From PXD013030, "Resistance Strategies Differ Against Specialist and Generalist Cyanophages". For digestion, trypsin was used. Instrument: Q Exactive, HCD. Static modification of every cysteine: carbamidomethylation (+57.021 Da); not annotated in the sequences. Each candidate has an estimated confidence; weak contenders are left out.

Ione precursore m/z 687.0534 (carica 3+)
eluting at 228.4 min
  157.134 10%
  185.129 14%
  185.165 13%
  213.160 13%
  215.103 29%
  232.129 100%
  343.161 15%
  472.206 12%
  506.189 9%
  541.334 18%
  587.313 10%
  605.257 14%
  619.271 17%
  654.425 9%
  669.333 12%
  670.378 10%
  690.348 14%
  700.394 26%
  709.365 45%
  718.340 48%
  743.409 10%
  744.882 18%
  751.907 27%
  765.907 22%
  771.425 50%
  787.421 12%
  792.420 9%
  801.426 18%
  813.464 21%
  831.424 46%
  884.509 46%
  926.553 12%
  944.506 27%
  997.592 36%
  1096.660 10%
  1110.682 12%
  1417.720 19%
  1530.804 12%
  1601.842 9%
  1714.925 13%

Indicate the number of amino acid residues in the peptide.
The peptide has 19 residues.

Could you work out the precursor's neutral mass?
2058.138 Da, obtained as 3 × (m/z − 1.00728).

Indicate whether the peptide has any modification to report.
No.

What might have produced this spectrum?
LGGDEFVLLTEKDILAIVN
How sure: 98%

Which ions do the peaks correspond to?
int(LA-CO) = 157.134, int(LA) = 185.129, int(VL-CO) = 185.165, int(VL) = 213.160, y2-NH3 = 215.103, y2 = 232.129, b4 = 343.161, b5 = 472.206, b6 = 619.271, a7 = 690.348, b13++ = 709.365, b7 = 718.340, b14++ = 765.907, b8 = 831.424, b9 = 944.506, b13 = 1417.720, b14 = 1530.804, b16 = 1714.925

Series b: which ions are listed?
b4, b5, b6, b7, b8, b9, b13, b14 and b16.

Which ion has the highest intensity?
Ion y2 is the peak at m/z 232.129: the last 2 residues (VN), charge 1+.

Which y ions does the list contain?
y2.